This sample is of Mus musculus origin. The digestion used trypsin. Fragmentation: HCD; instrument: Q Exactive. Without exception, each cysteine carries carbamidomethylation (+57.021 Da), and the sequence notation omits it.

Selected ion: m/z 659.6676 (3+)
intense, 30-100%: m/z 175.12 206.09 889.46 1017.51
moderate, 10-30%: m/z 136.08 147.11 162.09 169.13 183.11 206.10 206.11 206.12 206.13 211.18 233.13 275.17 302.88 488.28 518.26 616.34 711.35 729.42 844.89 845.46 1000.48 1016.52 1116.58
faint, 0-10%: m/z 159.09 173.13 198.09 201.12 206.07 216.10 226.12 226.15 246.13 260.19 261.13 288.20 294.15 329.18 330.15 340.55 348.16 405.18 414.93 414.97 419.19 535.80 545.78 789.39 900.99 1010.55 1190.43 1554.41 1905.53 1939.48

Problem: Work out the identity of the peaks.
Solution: y1 +R (175.12), y2 +L (288.20), y4 +EA (488.28), y5 +Q (616.34), y6 +I (729.42), y7 +C (889.46), y8 +Q (1017.51), y9 +V (1116.58), b2 +M[Oxidation]L (261.13), b3 +S (348.16), b4 +A (419.19), b5 +V (518.26), y8-NH3 (1000.48), b3-H2O (330.15), a2 (233.13)

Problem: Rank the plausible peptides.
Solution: M[Oxidation]LSAVSQQVQCIQEALR
Confidence: firm
Other candidates: none in contention

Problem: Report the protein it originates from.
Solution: Cytoplasmic dynein 1 heavy chain 1 (Dync1h1, Q9JHU4), residues 1965 to 1981.